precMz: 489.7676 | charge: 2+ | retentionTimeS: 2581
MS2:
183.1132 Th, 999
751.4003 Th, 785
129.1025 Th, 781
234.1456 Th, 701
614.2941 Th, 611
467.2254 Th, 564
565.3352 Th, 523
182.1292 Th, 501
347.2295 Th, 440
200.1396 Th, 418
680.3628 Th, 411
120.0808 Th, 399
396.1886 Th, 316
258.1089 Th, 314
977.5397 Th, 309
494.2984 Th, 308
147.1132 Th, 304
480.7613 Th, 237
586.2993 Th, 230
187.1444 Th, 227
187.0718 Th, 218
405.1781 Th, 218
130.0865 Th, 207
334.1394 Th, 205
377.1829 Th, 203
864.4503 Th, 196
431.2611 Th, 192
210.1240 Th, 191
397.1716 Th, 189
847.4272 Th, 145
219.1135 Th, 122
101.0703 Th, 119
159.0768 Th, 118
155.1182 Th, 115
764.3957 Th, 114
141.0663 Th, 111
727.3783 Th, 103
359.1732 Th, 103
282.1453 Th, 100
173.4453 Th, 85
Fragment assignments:
751.4003  y7
129.1025  y1-H2O
234.1456  y2
614.2941  b6-H2O
467.2254  b5-H2O
565.3352  y5
347.2295  y3
200.1396  a2
680.3628  y6
120.0808  imm(F)
396.1886  b4-H2O
258.1089  int. ADA
494.2984  y4
147.1132  y1
480.7613  precursor-H2O(2+)
187.0718  int. AD
405.1781  int. ADAF
130.0865  y1-NH3
334.1394  int. DAF
210.1240  b2-H2O
397.1716  b4-NH3
219.1135  int. AF
101.0703  a1
159.0768  int. AD-CO
727.3783  b7-H2O
282.1453  b3-NH3
Putative peptide: QVADAFLSK - 99%
PTMs: none; Formula: C44H71N11O14; Theoretical neutral mass: 977.5182 Da; Precursor error: +2.5 ppm; Share of listed intensity explained: 72%; Protein: Conserved oligomeric Golgi complex subunit 6 (COG6, Q9Y2V7); Residues: 151-159; Measured neutral mass: 977.521 Da

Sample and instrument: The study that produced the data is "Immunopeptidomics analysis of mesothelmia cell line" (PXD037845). Sampled organism(s): Homo sapiens. Digestion protocol: none (no protease). Note that the instrument was Orbitrap Fusion.